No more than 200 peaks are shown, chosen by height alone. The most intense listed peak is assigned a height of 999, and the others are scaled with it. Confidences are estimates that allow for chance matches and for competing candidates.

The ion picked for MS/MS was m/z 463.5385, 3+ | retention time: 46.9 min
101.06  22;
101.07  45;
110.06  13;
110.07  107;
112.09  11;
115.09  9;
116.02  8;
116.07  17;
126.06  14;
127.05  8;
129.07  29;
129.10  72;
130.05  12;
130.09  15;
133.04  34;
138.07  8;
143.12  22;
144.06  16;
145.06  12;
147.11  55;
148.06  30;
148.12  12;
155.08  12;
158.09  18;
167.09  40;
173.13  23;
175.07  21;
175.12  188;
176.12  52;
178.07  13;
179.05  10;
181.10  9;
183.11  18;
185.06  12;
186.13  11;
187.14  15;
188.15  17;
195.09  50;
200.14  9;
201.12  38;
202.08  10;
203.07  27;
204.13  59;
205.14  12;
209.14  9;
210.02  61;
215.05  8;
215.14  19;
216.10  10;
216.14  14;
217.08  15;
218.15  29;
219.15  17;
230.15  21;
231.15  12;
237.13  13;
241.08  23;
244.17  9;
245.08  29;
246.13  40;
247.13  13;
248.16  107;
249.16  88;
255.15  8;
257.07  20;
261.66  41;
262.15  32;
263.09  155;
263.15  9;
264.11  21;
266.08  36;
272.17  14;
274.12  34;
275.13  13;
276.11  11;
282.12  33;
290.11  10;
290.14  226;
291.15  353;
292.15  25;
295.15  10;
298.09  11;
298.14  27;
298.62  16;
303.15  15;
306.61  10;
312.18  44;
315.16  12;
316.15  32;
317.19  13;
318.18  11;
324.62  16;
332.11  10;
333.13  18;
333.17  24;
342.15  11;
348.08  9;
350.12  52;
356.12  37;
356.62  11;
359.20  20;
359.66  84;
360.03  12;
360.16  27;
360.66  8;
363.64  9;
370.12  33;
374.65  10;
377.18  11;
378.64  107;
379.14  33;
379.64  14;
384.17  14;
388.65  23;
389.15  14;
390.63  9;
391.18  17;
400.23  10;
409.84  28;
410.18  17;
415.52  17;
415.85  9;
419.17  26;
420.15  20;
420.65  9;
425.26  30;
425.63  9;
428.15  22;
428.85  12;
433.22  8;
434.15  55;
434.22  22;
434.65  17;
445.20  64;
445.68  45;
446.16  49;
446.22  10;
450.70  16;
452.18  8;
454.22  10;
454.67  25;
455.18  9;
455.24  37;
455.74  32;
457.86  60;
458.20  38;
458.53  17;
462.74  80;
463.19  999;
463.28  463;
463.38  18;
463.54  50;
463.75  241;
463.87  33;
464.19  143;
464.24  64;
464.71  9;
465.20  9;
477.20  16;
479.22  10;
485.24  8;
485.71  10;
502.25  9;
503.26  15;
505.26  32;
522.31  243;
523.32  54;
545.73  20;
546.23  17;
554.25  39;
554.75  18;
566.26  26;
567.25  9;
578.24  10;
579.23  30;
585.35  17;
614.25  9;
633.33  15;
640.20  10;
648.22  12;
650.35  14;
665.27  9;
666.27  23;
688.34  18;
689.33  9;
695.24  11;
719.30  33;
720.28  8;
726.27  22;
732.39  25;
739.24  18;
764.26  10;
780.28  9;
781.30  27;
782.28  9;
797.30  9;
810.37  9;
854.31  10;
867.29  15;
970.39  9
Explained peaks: {"175.12": "y1 +R", "312.18": "y2 +H", "425.26": "y3 +L", "522.31": "y4 +P", "261.66": "y4²⁺", "485.71": "y7²⁺ +C[Carbamidomethyl]C[Carbamidomethyl]Q", "554.25": "y8²⁺ +H", "415.52": "y9³⁺ +H", "145.06": "b2 +SG", "282.12": "b3 +H", "419.17": "b4 +H", "290.11": "b5²⁺ +C[Carbamidomethyl]", "739.24": "b6 +C[Carbamidomethyl]", "370.12": "b6²⁺", "867.29": "b7 +Q", "434.15": "b7²⁺", "158.09": "y1-NH3", "295.15": "y2-NH3", "477.20": "y7-NH3²⁺", "545.73": "y8-NH3²⁺", "127.05": "b2-H2O", "264.11": "b3-H2O", "425.63": "b7-NH3²⁺", "391.18": "a4", "457.86": "prec-NH3³⁺", "463.54": "prec³⁺", "110.07": "immonium H", "176.12": "y1 M+1", "415.85": "y9³⁺ M+1", "458.20": "prec-NH3³⁺ M+1", "458.53": "prec-NH3³⁺ M+2", "523.32": "y4 M+1", "546.23": "y8-NH3²⁺ M+1", "554.75": "y8²⁺ M+1"}
First choice: SGHHC[Carbamidomethyl]C[Carbamidomethyl]QPLHR
Assignment confidence: 0.99
Could also be: n/a
Formula: C55H85N23O16S2
Mass error: -3.5 ppm
Share of listed intensity explained: 18%
Backbone bonds with an ion: 9 of 10
Observed mass: 1387.594 Da
Residues the ladder does not order: S1-G2

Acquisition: Protease used: trypsin. MS/MS on Q Exactive, fragmentation by HCD.